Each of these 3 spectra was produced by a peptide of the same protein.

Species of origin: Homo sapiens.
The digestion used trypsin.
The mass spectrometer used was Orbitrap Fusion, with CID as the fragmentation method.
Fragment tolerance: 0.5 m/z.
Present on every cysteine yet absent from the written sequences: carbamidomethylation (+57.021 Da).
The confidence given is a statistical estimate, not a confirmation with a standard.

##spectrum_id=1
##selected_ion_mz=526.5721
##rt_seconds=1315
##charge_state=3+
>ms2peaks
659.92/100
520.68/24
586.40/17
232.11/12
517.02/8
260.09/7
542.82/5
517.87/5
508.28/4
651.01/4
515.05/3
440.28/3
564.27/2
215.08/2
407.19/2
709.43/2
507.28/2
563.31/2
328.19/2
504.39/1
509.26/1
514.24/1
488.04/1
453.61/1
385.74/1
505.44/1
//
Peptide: CVFSANEDHETIR
Confidence: near certain, 99%
Peak identities: 507.28: y8^2+, 542.82: y9^2+, 659.92: y11^2+, 440.28: y11^3+, 709.43: y12^2+, 260.09: b2, 407.19: b3, 232.11: a2, 586.40: y10^2+ or b10-H2O^2+, 520.68: prec-H2O^3+

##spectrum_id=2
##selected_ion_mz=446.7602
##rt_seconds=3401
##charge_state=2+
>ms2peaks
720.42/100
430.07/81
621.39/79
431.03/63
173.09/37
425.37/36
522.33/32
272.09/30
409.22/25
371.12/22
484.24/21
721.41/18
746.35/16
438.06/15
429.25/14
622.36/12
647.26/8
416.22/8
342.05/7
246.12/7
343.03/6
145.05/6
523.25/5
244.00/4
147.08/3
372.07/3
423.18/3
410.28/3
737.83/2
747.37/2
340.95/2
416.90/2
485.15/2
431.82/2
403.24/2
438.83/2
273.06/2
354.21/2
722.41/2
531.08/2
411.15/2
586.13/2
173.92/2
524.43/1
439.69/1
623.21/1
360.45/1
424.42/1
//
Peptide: [+43.0058]-EVVLYVK
Confidence: very likely, 90%
Peak identities: 147.08: y1, 246.12: y2, 409.22: y3, 522.33: y4, 621.39: y5, 720.42: y6, 173.09: b1, 272.09: b2, 371.12: b3, 484.24: b4, 647.26: b5, 746.35: b6, 145.05: a1, 438.06: prec-H2O^2+, 372.07: b3 isotope, 410.28: y3 isotope, 485.15: b4 isotope, 523.25: y4 isotope, 622.36: y5 isotope, 721.41: y6 isotope, 747.37: b6 isotope

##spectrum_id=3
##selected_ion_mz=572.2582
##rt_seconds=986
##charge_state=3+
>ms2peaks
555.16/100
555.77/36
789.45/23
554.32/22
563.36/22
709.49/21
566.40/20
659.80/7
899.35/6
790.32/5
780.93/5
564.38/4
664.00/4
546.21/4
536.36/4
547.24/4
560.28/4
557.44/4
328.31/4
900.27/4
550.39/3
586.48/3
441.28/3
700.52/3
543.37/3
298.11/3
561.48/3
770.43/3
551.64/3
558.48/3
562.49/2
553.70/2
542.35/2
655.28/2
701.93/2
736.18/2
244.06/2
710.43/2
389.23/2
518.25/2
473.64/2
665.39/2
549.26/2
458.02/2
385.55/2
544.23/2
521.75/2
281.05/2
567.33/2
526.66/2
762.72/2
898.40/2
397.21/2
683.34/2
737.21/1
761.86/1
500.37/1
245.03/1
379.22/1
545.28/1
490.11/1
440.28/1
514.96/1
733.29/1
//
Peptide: HCVFSANEDHETIR
Confidence: near certain, 99%
Peak identities: 389.23: y3, 770.43: y6, 899.35: y7, 586.48: y10^2+, 659.80: y11^2+, 709.49: y12^2+, 789.45: y13^2+, 298.11: b2, 664.00: b11^2+, 566.40: prec-H2O^3+, 900.27: y7 isotope

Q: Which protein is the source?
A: eIF5-mimic protein 1 (BZW2, Q9Y6E2).

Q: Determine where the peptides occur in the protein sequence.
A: HCVFSANEDHETIR (96-109), CVFSANEDHETIR (97-109), EVVLYVK (274-280).

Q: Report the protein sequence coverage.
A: covered=21; length=419 residues; coverage=5%